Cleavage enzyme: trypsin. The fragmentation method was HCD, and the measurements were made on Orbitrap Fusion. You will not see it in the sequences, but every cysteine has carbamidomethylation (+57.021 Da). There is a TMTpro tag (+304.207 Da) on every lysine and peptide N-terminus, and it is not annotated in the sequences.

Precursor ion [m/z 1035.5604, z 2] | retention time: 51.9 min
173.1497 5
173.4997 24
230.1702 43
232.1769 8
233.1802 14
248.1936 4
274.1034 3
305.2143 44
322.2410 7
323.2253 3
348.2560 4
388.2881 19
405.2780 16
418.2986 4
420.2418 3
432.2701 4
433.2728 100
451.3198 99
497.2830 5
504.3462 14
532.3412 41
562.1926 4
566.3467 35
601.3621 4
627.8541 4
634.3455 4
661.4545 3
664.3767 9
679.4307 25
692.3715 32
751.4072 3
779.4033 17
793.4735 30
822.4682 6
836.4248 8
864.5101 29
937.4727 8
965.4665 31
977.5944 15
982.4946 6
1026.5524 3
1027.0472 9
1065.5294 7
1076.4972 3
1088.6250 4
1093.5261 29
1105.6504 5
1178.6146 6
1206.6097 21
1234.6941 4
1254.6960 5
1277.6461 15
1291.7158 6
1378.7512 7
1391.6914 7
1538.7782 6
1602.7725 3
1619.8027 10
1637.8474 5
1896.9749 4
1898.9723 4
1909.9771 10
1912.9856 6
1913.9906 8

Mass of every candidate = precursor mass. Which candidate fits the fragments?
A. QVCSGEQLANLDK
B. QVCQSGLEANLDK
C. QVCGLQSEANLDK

A - QVCSGEQLANLDK. Matched b and y ion counts: 23 for A, 16 for B and 16 for C.

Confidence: 0.99
Matched peaks:
int(SGE)	274.1034
cleaved tag	305.2143
a1	405.2780
b1	433.2728
y1	451.3198
a2	504.3462
b2	532.3412
y2	566.3467
a3	664.3767
y3	679.4307
b3	692.3715
a4	751.4072
b4	779.4033
y4	793.4735
b5	836.4248
y5	864.5101
a6	937.4727
b6	965.4665
y6	977.5944
p-H2O²⁺	1026.5524
p-NH3²⁺	1027.0472
a7	1065.5294
b7-NH3	1076.4972
y7-NH3	1088.6250
b7	1093.5261
y7	1105.6504
a8	1178.6146
b8	1206.6097
y8	1234.6941
b9	1277.6461
y9	1291.7158
y10	1378.7512
b10	1391.6914
y11	1538.7782
b12-NH3	1602.7725
b12	1619.8027
y12	1637.8474